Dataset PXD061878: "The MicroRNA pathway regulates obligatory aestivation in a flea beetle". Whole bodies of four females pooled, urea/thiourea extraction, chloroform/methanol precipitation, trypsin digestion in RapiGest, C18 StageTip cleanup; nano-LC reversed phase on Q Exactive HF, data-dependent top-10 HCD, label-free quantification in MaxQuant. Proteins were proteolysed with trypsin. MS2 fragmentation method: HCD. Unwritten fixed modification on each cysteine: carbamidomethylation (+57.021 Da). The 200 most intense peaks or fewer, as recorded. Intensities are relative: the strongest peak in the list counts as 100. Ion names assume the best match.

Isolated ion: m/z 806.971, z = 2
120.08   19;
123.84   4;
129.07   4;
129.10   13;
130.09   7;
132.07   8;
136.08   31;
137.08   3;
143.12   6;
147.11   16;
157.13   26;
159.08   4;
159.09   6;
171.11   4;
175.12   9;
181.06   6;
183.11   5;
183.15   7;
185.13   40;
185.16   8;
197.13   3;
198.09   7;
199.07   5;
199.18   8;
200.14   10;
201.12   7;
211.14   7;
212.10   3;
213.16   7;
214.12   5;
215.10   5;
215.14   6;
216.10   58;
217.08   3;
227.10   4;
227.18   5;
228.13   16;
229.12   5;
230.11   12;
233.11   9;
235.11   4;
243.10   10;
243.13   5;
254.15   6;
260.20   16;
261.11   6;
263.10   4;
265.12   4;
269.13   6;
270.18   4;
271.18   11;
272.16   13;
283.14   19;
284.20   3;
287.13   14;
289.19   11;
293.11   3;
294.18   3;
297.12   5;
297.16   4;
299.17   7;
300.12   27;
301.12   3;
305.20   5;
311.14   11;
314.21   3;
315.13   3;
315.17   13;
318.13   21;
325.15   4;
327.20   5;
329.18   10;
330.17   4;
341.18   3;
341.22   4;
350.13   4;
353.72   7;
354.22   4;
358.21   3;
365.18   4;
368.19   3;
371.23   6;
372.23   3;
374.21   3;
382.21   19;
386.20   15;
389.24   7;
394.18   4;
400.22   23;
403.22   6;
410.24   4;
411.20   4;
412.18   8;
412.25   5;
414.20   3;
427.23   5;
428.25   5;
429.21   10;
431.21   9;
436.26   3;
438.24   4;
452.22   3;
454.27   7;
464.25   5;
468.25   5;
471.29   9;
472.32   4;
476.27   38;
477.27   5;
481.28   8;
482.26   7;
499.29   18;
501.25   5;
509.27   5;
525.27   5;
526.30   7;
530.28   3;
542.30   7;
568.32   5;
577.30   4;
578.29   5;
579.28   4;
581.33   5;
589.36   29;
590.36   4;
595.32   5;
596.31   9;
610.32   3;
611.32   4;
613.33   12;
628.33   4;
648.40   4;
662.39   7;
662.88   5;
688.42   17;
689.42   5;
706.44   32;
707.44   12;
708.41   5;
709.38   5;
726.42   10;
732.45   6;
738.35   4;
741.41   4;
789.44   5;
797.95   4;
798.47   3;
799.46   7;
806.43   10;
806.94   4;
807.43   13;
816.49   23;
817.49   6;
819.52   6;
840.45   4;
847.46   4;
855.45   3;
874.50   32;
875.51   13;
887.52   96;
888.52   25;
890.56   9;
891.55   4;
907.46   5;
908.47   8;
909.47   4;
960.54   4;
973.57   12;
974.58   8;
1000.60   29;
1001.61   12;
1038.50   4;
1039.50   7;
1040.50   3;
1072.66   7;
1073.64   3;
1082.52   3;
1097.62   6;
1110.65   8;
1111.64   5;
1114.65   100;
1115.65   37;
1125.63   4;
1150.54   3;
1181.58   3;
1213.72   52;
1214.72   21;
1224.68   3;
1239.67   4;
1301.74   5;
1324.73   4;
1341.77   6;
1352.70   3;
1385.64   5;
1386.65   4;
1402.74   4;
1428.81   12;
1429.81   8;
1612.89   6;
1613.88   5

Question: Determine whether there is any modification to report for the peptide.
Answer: No modifications to list.

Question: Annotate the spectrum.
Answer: 147.11 (y1 +K), 260.20 (y2 +L), 389.24 (y3 +E), 476.27 (y4 +S), 589.36 (y5 +L), 688.42 (y6 +V), 816.49 (y7 +Q), 887.52 (y8 +A), 1000.60 (y9 +I), 1114.65 (y10 +N), 1213.72 (y11 +V), 1341.77 (y12 +Q), 1428.81 (y13 +S), 185.13 (b2 +LA), 272.16 (b3 +S), 400.22 (b4 +Q), 499.29 (b5 +V), 613.33 (b6 +N), 726.42 (b7 +I), 129.10 (y1-H2O), 130.09 (y1-NH3), 371.23 (y3-H2O), 799.46 (y7-NH3), 1097.62 (y10-NH3), 662.39 (y12-H2O++), 254.15 (b3-H2O), 382.21 (b4-H2O), 481.28 (b5-H2O), 482.26 (b5-NH3), 595.32 (b6-H2O), 596.31 (b6-NH3), 709.38 (b7-NH3), 157.13 (a2), 372.23 (a4), 471.29 (a5), 159.08 (int AS), 183.11 (int LS-H2O), 185.16 (int VL-CO), 198.09 (int SQ-H2O), 199.07 (int SE-H2O), 200.14 (int QV-CO), 201.12 (int LS), 213.16 (int VL), 214.12 (int VN), 215.14 (int EL-CO), 216.10 (int SQ), 217.08 (int SE), 228.13 (int QV), 243.13 (int EL), 269.13 (int ASQ-H2O), 287.13 (int ASQ), 297.16 (int SQV-H2O), 299.17 (int NIA), 315.17 (int SQV), 327.20 (int VNI), 330.17 (int LSE), 341.22 (int QVL), 386.20 (int ASQV), 412.25 (int IAQV), 427.23 (int NIAQ), 428.25 (int QVLS), 429.21 (int SQVN), 590.36 (y5 13C), 662.88 (y12-H2O++ 13C), 689.42 (y6 13C), 817.49 (y7 13C), 888.52 (y8 13C), 1001.61 (y9 13C), 1115.65 (y10 13C), 1214.72 (y11 13C), 1429.81 (y13 13C)

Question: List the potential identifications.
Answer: LASQVNIAQVLSELK (99%)